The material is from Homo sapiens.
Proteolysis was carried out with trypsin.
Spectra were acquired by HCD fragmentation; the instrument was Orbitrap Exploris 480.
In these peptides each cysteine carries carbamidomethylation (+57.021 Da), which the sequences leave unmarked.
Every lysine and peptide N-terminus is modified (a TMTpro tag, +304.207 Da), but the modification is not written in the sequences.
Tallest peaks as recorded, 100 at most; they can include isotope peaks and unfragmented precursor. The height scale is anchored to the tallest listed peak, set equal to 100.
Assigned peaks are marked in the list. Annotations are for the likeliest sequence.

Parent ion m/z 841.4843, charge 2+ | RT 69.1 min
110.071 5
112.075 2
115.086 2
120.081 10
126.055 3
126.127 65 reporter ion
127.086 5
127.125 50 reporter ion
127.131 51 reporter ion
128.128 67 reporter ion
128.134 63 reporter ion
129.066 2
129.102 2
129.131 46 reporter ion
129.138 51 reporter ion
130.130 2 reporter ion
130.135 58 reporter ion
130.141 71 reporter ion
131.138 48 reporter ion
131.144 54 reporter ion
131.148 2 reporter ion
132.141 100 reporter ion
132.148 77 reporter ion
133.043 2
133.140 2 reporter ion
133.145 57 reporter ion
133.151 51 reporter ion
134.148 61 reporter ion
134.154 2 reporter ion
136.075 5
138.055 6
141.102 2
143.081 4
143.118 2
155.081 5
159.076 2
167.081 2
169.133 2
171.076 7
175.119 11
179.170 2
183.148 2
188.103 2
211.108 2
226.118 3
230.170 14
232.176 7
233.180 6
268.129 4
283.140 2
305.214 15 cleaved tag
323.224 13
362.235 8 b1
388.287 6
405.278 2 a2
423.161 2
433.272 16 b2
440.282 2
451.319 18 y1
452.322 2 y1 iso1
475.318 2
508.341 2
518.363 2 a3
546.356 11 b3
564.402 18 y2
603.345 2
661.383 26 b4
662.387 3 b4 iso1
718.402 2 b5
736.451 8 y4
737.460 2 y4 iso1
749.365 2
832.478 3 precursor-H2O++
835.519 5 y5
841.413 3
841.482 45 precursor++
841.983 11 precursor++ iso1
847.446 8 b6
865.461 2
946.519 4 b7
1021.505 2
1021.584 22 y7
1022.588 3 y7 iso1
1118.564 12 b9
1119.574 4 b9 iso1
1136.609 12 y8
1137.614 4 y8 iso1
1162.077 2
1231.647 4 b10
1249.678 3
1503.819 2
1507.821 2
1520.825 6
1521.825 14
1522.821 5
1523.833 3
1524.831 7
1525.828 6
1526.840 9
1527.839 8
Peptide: GAIN(deam)GEVGDLK (prob. 0.99)
Formula: C61[13C]14H126N14[15N]4O24; Calculated mass: 1680.9543 Da; Precursor error: -0.2 ppm; Bond coverage: 9 of 10; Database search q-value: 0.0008; Source protein: EMILIN-2 (EMILIN2, Q9BXX0); Residues: 477-487; Taxon: Homo sapiens; Precursor neutral mass: 1680.954 Da